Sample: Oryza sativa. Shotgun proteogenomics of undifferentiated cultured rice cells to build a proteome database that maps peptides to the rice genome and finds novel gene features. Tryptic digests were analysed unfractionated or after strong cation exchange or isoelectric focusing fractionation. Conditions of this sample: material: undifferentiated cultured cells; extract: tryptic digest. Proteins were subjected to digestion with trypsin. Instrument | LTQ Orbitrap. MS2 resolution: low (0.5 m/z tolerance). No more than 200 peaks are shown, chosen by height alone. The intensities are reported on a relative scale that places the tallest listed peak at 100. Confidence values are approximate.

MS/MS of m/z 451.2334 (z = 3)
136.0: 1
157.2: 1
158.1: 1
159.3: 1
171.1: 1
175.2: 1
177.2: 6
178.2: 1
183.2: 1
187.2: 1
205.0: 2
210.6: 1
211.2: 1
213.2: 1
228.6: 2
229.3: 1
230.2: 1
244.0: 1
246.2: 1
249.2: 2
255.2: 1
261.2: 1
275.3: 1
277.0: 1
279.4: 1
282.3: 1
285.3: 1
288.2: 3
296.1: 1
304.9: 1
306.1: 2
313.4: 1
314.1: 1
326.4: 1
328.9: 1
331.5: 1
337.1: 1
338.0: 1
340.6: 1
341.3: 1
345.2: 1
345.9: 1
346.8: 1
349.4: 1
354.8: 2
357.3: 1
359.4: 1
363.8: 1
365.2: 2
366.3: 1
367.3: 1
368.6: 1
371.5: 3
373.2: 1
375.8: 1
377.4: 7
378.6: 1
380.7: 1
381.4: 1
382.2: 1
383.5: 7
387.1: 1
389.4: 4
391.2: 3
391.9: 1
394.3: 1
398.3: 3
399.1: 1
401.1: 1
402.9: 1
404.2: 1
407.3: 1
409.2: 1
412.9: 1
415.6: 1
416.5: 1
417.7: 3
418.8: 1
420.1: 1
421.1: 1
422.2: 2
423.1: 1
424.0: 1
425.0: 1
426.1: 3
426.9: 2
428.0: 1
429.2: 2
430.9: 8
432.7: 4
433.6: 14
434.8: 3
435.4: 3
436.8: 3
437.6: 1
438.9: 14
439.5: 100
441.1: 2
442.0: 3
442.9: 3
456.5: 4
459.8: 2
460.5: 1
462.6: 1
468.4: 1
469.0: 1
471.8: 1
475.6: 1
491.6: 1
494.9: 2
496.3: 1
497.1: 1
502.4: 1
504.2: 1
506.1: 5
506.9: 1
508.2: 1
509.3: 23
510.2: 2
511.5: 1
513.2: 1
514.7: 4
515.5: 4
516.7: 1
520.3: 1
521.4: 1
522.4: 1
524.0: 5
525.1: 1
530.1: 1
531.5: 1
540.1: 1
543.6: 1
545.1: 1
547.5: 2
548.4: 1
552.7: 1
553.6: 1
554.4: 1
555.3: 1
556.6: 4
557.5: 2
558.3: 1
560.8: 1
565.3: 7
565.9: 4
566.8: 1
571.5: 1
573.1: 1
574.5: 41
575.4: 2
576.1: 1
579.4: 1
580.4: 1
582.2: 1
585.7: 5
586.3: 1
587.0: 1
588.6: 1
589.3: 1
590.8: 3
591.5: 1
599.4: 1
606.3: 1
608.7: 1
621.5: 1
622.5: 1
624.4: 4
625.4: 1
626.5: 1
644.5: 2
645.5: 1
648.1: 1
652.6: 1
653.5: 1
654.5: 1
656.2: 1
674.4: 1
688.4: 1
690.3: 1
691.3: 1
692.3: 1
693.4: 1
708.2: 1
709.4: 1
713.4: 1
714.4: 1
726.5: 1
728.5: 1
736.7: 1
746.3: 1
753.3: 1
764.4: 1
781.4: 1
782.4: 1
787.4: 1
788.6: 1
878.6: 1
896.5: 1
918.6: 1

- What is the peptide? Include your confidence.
  1. GFTQHHSTPLAR (0.99)

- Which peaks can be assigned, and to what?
  177.2 a2, 205.0 b2, 288.2 b3-H2O, 354.8 b6++, 391.2 y7++, 398.3 b7++, 439.5 b8-H2O++, 456.5 y4, 524.0 y9++, 574.5 y10++, 644.5 y6, 645.5 y6 13C